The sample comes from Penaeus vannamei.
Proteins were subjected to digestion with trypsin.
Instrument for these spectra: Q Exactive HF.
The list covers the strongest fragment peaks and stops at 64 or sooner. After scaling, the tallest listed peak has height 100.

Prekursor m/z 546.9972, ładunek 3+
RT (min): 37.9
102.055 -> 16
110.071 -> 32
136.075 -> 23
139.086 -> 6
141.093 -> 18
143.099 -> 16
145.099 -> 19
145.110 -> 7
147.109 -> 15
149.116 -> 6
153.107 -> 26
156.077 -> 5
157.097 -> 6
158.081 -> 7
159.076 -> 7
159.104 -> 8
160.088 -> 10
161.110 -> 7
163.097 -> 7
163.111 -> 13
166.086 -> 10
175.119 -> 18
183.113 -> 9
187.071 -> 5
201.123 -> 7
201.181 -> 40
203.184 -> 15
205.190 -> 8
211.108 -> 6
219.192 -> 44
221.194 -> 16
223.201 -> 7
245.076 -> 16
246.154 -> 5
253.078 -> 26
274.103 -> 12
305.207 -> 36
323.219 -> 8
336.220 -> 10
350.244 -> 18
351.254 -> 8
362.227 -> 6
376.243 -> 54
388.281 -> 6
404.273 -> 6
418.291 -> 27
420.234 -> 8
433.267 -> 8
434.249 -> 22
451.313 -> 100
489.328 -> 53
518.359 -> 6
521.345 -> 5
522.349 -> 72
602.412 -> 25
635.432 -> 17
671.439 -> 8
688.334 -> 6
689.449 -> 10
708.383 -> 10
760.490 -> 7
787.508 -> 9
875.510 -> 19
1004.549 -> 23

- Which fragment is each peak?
  451.313 -> y1, 522.349 -> y2, 635.432 -> y3, 376.243 -> b1, 489.328 -> b2, 602.412 -> b3, 689.449 -> b4, 760.490 -> b5, 875.510 -> b6, 1004.549 -> b7, 671.439 -> b4-H2O, 274.103 -> internal-SAD, 102.055 -> E immonium, 305.207 -> intact tag

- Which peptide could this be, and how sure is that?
    (+304.21)-AIISADELAK(+304.21) - confident